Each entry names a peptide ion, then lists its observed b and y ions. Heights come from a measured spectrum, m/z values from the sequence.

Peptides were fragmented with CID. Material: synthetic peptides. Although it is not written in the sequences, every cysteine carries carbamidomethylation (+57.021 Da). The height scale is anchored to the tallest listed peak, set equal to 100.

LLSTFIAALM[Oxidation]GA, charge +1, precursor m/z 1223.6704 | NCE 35
{407.196, 3} (y4)
{478.233, 4} (y5)
{549.270, 16} (y6)
{562.324, 4} (b5)
{662.354, 12} (y7)
{675.408, 6} (b6)
{746.445, 16} (b7)
{809.423, 7} (y8)
{817.482, 41} (b8)
{910.470, 18} (y9)
{930.566, 47} (b9)
{997.502, 8} (y10)
{1077.601, 73} (b10)
{1110.586, 3} (y11)
{1134.623, 100} (b11)

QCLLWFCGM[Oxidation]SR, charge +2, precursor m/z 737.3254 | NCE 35
{262.151, 6} (y2)
{289.096, 5} (b2)
{313.623, 5} (y5++)
{387.157, 3} (y6++)
{402.181, 15} (b3)
{409.186, 3} (y3)
{466.208, 22} (y4)
{480.197, 5} (y7++)
{515.265, 9} (b4)
{536.739, 3} (y8++)
{593.281, 8} (y9++)
{626.238, 38} (y5)
{673.296, 43} (y10++)
{701.344, 31} (b5)
{773.307, 88} (y6)
{848.412, 15} (b6)
{959.386, 100} (y7)
{1008.443, 6} (b7)
{1065.464, 2} (b8)
{1072.470, 20} (y8)
{1185.554, 11} (y9)
{1212.500, 3} (b9)
{1299.532, 3} (b10)
{1345.585, 3} (y10)

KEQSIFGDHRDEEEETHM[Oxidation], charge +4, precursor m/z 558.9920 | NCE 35
{166.053, 12} (y1)
{237.121, 7} (b4++)
{258.145, 6} (b2)
{303.112, 4} (y2)
{348.170, 3} (b9+++)
{367.198, 3} (b6++)
{386.203, 3} (b3)
{400.204, 3} (b10+++)
{404.160, 14} (y3)
{438.546, 14} (b11+++)
{443.511, 17} (y10+++)
{453.222, 3} (b8++)
{460.669, 3} (y7++)
{473.235, 17} (b4)
{481.560, 10} (b12+++)
{500.860, 32} (y12+++)
{518.182, 12} (y8++)
{521.751, 12} (b9++)
{524.574, 23} (b13+++)
{533.202, 14} (y4)
{567.589, 6} (b14+++)
{586.320, 43} (b5)
{587.578, 20} (y14+++)
{596.233, 16} (y9++)
{599.802, 3} (b10++)
{610.603, 23} (b15+++)
{616.588, 10} (y15+++)
{644.285, 13} (b16+++)
{657.315, 9} (b11++)
{659.274, 16} (y16+++)
{662.245, 12} (y5)
{664.762, 54} (y10++)
{689.972, 41} (b17+++)
{702.289, 100} (y17+++)
{722.276, 25} (y11++)
{733.388, 10} (b6)
{750.786, 94} (y12++)
{786.358, 7} (b13++)
{790.409, 3} (b7)
{791.288, 6} (y6)
{824.321, 91} (y13++)
{850.879, 7} (b14++)
{880.863, 3} (y14++)
{905.436, 14} (b8)
{915.400, 7} (b15++)
{920.330, 4} (y7)
{924.379, 10} (y15++)
{965.924, 20} (b16++)

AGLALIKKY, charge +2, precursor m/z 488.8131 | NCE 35
{182.081, 77} (y1)
{242.150, 54} (b3)
{276.181, 4} (y4++)
{310.176, 59} (y2)
{313.187, 41} (b4)
{332.723, 7} (y5++)
{334.229, 7} (b7++)
{368.242, 36} (y6++)
{398.276, 100} (b8++)
{424.784, 76} (y7++)
{426.271, 54} (b5)
{438.271, 40} (y3)
{453.295, 53} (y8++)
{539.355, 43} (b6)
{551.355, 64} (y4)
{664.439, 78} (y5)
{667.450, 16} (b7)
{735.476, 60} (y6)
{795.545, 82} (b8)
{848.560, 8} (y7)